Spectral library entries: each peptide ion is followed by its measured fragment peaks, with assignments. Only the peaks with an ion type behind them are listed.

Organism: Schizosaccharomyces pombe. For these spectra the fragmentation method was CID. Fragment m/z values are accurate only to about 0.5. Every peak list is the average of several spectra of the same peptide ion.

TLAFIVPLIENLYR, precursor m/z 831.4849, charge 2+
415.3 41 b4-H2O
528.4 69 b5-H2O
546.3 91 b5
565.5 53 y4
617.4 20 a6
627.4 209 b6-H2O
645.4 139 b6
689.1 28 y11++
694.3 70 y5
920.6 29 y7
1017.5 999 y8
1018.5 72 y8 M+1
1116.7 290 y9
1117.6 54 y9 M+1
1229.6 87 y10
1324.8 43 b12
Reliability: 0.99

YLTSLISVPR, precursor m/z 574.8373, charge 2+
249.2 75 a2
255.1 45 y2-NH3
272.2 261 y2
277.1 68 b2
371.3 199 y3
427.8 82 y8-H2O++
458.3 370 y4
459.3 51 y4 M+1
553.3 100 y5-H2O
565.9 999 p-H2O++
673.4 101 b6-H2O
684.6 97 y6
691.3 157 b6
760.4 72 b7-H2O
771.5 92 y7
778.4 92 b7
872.5 341 y8
873.5 59 y8 M+1
877.4 122 b8
Reliability: 0.99

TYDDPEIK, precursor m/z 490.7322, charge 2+
237.1 423 a2
260.2 73 y2
265.0 176 b2
380.2 42 b3
440.3 28 y7++
601.3 78 y5
716.3 999 y6
717.4 170 y6 M+1
721.3 45 b6
834.3 30 b7
835.3 11 b7 M+1
879.4 27 y7
Reliability: 0.99